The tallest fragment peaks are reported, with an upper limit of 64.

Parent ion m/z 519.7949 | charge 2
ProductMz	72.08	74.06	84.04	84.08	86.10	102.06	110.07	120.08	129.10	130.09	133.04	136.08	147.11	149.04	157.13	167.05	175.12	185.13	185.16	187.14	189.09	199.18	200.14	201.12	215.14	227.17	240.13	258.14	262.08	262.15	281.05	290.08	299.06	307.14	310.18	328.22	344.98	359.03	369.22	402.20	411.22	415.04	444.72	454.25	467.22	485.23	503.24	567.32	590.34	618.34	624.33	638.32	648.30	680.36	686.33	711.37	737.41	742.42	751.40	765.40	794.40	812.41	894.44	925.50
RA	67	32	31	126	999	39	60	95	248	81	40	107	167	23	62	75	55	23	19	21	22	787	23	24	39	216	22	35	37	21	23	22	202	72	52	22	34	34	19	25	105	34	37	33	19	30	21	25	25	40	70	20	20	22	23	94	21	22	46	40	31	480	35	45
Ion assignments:
147.11 y1 +K
310.18 y2 +Y
411.22 y3 +T
567.32 y5 +GV
624.33 y6 +G
711.37 y7 +S
812.41 y8 +T
925.50 y9 +I
227.17 b2 +II
328.22 b3 +T
129.10 y1-18
130.09 y1-17
794.40 y8-18
454.25 y9-18^2
199.18 a2
187.14 internal IT-28
189.09 internal TS
201.12 internal VT
215.14 internal IT
240.13 internal GVT-18
258.14 internal GVT
72.08 imm(V)
74.06 imm(T)
84.08 imm(K-17)
86.10 imm(L/I)
136.08 imm(Y)
Candidate peptides:
  IITSGGVTYK, probability 99%
Modified residues: none
Formula: C47H79N11O15
Calculated mass: 1037.5757 Da
Neutral mass: 1037.575 Da
Residues the ladder does not order: G6-V7

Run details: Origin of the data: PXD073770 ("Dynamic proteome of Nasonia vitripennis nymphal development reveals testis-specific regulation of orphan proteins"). The biological source of the sample is Nasonia vitripennis. enzyme=trypsin. These spectra were measured on Q Exactive HF.